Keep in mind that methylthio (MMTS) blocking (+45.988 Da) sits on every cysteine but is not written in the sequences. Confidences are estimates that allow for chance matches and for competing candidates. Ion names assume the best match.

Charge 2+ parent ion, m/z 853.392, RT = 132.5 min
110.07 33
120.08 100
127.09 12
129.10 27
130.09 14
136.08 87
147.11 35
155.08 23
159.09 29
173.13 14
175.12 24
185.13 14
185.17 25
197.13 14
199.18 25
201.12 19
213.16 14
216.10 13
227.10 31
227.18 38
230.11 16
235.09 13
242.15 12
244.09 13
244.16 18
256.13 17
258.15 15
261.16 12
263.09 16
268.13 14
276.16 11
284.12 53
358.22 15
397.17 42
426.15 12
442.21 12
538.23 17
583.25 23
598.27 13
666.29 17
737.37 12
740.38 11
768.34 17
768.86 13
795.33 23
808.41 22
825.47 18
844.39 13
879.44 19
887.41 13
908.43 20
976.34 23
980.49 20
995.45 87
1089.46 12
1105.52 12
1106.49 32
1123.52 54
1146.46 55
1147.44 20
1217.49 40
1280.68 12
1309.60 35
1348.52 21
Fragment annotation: y(1) at 147.11; y(2) at 276.16; y(4) at 538.23; y(5) at 666.29; y(6) at 795.33; y(7) at 908.43; y(8) at 995.45; y(9) at 1123.52; y(10) at 1309.60; y(12) 2+ at 768.34; b(3) at 268.13; b(4) at 397.17; b(5) at 583.25; y(1)-H2O at 129.10; y(1)-NH3 at 130.09; y(2)-H2O at 258.15; y(9)-H2O at 1105.52; y(9)-NH3 at 1106.49; prec-H2O 2+ at 844.39; int GPE at 284.12; Imm-W at 159.09
Putative peptide: (ac)-AGPEWQSLEQCLEK (fairly high, 90%)
Modifications: acetylation on the N-terminus | Molecular formula: C73H112N18O25S2 | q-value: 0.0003 | Precursor neutral mass: 1704.769 Da | Residues whose order the peaks leave open: A1-G2, C11-L12

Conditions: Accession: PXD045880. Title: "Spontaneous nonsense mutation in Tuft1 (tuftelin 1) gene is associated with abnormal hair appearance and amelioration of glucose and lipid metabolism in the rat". Organism(s): Rattus norvegicus. Sample details: strain: BXH6 recombinant inbred; material: liver; genotype: Tuft1 nonsense mutant. Proteins were cut into peptides with trypsin. The mass spectrometer used was Orbitrap Exploris 480, with HCD as the fragmentation method.